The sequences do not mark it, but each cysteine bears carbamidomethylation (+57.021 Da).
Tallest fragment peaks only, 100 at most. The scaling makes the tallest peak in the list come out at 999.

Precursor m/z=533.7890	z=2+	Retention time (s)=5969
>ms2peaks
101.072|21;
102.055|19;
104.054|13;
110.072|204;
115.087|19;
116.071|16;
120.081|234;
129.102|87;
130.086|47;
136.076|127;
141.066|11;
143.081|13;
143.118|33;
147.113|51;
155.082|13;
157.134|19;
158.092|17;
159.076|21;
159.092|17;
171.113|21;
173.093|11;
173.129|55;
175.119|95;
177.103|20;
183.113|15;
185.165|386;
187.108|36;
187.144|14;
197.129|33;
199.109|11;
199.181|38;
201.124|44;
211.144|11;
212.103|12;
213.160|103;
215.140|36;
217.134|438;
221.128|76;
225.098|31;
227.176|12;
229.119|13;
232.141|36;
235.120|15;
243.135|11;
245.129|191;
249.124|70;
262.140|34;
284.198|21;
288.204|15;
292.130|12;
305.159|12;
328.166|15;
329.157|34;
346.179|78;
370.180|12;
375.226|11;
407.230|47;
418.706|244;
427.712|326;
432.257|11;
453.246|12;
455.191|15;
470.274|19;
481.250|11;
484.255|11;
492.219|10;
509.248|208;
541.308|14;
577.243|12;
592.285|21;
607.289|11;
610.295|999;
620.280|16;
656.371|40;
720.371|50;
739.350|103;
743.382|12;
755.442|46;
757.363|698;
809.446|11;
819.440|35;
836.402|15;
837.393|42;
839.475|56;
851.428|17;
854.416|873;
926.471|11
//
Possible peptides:
1) VLPFTYNGR (prob. 99%)
Formula: C50H75N13O13; Mass error: +2.5 ppm; Intensity explained: 78%; Protein: Fibronectin (FN1, P02751); Organism: Homo sapiens; Residues whose order the peaks leave open: Y6-N7
Interpreted peaks: 120.081 -> Imm-F; 136.076 -> Imm-Y; 158.092 -> y1-NH3; 175.119 -> y1; 185.165 -> a2; 211.144 -> int(LP); 213.160 -> b2; 217.134 -> int(PF-CO); 221.128 -> int(FT-CO); 232.141 -> y2; 245.129 -> int(PF); 249.124 -> int(FT); 328.166 -> int(PFT-H2O); 329.157 -> y3-NH3; 346.179 -> int(PFT); 370.180 -> y6-H2O 2+; 418.706 -> y7-H2O 2+; 427.712 -> y7 2+; 484.255 -> y8 2+; 492.219 -> y4-NH3; 509.248 -> y4; 592.285 -> y5-H2O; 610.295 -> y5; 739.350 -> y6-H2O; 757.363 -> y6; 836.402 -> y7-H2O; 837.393 -> y7-NH3; 854.416 -> y7

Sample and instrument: Sampled organism(s): Homo sapiens. The sample: material: stimulated saliva; extract: LysC and trypsin digest; method: nano-LC C18 reversed phase, Q Exactive HF, top12 DDA HCD. Fragmentation mode: HCD.